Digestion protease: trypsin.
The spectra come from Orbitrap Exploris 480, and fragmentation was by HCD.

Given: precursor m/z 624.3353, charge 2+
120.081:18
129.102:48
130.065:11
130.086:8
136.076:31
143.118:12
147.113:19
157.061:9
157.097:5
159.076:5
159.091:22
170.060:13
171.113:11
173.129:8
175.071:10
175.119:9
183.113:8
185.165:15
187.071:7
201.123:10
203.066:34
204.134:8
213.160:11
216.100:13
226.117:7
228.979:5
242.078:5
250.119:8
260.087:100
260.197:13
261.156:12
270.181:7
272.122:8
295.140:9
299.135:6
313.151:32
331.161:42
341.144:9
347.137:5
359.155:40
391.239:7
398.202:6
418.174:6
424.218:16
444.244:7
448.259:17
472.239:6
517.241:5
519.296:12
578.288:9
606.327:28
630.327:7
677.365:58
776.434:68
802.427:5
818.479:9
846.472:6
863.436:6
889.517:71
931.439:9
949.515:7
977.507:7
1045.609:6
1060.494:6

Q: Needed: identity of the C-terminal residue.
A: It is lysine (K).

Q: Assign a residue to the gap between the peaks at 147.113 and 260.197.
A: Observed 113.084, residue mass 113.084, matched to leucine or isoleucine (L/I).

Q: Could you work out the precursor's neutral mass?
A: Neutral mass = 2 × (m/z − 1.00728) = 1246.656 Da.

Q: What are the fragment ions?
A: y1 +K at 147.113, y2 +L at 260.197, y3 +M at 391.239, y4 +G at 448.259, y5 +A at 519.296, y6 +S at 606.327, y7 +A at 677.365, y8 +V at 776.434, y9 +I at 889.517, y11 +GV at 1045.609, b2 +SN[Deamidated] at 203.066, b3 +G at 260.087, b4 +V at 359.155, b5 +I at 472.239, y1-18 at 129.102, y1-17 at 130.086, b3-18 at 242.078, b4-18 at 341.144, a2 at 175.071, a4 at 331.161, a5 at 444.244, int. VA-28 at 143.118, int. GV at 157.097, int. AS at 159.076, int. VA at 171.113, int. VI-28 at 185.165, int. VI at 213.160, int. GVI at 270.181, int. N[Deamidated]GV at 272.122, int. SAGM at 347.137

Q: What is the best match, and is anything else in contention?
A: SN[Deamidated]GVIVASAGMLK
Confidence: 98%
Other candidates: -

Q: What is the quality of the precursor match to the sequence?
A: Theory gives m/z 624.3368; the error is then -2.5 ppm.

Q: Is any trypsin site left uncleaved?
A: None were missed.

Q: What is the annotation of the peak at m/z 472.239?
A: The ion b5 gives the peak at m/z 472.239; it corresponds to the first 5 residues (SNGVI), charge 1+.

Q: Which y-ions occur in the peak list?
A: y1, y2, y3, y4, y5, y6, y7, y8, y9 and y11.